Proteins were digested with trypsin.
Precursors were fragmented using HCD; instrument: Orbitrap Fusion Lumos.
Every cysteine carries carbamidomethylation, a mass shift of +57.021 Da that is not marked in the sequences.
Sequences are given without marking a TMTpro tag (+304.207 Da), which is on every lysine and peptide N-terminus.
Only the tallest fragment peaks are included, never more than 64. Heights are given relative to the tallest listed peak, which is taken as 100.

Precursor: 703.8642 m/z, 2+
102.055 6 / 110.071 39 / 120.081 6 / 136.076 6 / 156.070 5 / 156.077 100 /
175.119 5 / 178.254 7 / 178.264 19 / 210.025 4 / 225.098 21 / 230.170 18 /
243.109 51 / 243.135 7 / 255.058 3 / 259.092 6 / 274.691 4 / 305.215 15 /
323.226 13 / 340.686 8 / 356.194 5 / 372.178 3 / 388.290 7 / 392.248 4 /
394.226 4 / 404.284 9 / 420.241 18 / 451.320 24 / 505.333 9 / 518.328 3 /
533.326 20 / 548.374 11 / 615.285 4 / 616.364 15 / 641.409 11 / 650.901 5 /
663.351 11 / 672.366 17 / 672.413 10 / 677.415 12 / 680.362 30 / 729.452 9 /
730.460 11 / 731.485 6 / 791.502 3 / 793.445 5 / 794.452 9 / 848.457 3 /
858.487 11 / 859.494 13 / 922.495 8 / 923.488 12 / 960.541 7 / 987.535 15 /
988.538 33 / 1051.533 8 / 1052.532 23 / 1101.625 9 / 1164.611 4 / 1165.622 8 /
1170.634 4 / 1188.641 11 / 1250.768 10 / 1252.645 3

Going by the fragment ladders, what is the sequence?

The uncharged mass of the precursor at m/z 703.8642 (2+) is 1405.714 Da.

Stepping through the y ions from the C-terminus, beginning from water plus a proton (19.018):
y1 156.077: +137.059 = H
y2 243.109: +87.032 = S
y3 356.194: +113.085 = L/I
Beyond the last y ion, up to the whole peptide (MH+): 1050.53 = a gap (residues unknown)

Reading the b ions from the N-terminus, with a proton (1.007) as the start:
b1 420.241: +419.234 = D with the terminal +304.21
b2 533.326: +113.085 = L/I
b3 680.362: +147.036 = M(+15.99)
b4 793.445: +113.083 = L/I
b5 922.495: +129.050 = E
b6 1051.533: +129.038 = E
b7 1164.611: +113.078 = L/I
Spacing between the final b ion and MH+ minus water: 224.10 = a gap that may be H + S (this step gives no order)

The peptide DIM[+15.9949]IEELSH is the match, with a theoretical mass of 1405.708 Da. Note that the steps do not separate L from I.

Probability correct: 0.99
Fragment ions:
ion	m/z
immonium E	102.055
immonium H	110.071
y1	156.077
y2-H2O	225.098
y2	243.109
int IE	243.135
int EE	259.092
whole tag	305.215
y3	356.194
int IEE	372.178
a1	392.248
b1	420.241
a2	505.333
b2	533.326
b3-CH4SO	616.364
b3	680.362
b4-CH4SO	729.452
b4	793.445
b5-CH4SO	858.487
b5	922.495
y8-CH4SO	923.488
b6-CH4SO	987.535
b6	1051.533
b7	1164.611